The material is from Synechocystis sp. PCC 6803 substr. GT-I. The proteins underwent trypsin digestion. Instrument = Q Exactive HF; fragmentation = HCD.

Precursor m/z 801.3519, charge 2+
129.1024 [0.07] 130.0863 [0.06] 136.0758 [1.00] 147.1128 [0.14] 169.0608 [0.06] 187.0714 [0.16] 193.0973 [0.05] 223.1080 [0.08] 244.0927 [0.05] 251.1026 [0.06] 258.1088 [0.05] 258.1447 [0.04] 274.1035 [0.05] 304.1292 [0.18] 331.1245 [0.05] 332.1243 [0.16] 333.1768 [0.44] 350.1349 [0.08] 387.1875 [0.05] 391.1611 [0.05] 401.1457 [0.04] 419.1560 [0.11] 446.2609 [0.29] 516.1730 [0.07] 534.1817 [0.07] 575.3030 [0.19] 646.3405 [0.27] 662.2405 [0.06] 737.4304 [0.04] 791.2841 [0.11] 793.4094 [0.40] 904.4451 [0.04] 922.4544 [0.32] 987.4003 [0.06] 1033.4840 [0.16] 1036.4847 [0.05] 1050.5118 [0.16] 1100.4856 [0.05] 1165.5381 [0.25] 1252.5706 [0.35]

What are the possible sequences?
EGYSDQEFAEIGEK
Confidence: very high

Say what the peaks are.
129.1024: y1-H2O; 130.0863: y1-NH3; 136.0758: Imm-Y; 147.1128: y1; 169.0608: b2-H2O; 187.0714: b2; 223.1080: internal YS-CO; 244.0927: internal DQ; 251.1026: internal YS; 258.1088: internal QE; 258.1447: y2-H2O; 331.1245: internal SDQ; 332.1243: b3-H2O; 333.1768: y3; 350.1349: b3; 419.1560: b4-H2O; 446.2609: y4; 534.1817: b5-H2O; 575.3030: y5; 646.3405: y6; 662.2405: b6-H2O; 791.2841: b7-H2O; 793.4094: y7; 904.4451: y8-H2O; 922.4544: y8; 1033.4840: y9-NH3; 1050.5118: y9; 1165.5381: y10; 1252.5706: y11

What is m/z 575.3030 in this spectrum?
m/z 575.3030: y5, the last 5 residues (EIGEK), charge 1+.

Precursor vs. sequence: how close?
Referenced to the computed m/z of 801.3519, the error is 0.0 ppm.